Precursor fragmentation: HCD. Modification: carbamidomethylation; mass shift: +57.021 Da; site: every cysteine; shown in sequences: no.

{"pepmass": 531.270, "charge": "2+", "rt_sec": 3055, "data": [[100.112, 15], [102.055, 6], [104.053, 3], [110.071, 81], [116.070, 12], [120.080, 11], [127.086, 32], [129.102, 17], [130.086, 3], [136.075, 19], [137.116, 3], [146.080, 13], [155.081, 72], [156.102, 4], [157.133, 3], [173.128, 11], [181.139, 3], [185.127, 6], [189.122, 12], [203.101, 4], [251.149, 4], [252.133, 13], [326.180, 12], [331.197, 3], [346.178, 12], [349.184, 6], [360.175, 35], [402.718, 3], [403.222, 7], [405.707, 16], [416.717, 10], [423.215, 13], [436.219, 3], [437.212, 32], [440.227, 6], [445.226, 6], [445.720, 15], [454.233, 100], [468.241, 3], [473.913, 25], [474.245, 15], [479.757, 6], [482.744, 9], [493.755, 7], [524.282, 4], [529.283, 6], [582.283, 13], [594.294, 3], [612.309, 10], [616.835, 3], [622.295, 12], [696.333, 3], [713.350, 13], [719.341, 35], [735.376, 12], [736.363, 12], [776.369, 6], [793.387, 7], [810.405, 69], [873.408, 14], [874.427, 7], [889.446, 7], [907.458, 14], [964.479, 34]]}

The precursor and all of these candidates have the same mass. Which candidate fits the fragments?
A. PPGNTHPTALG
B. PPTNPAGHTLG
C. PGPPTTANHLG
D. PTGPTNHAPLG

Answer: C

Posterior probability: 99%
Annotated peaks:
110.07: Imm-H
127.09: a2
155.08: b2
189.12: y2
203.10: internal TT
251.15: internal HL
252.13: b3
326.18: y3
349.18: b4
405.71: y8^2
437.21: b9^2
440.23: y4
445.23: y9-18^2
445.72: y9-17^2
454.23: y9^2
468.24: internal PPTTA
482.74: y10^2
493.76: b10^2
582.28: internal PPTTAN
594.29: y6-18
612.31: y6
622.30: internal PTTANH
696.33: y7-17
713.35: y7
736.36: b8
793.39: y8-17
810.41: y8
889.45: y9-18
907.46: y9
964.48: y10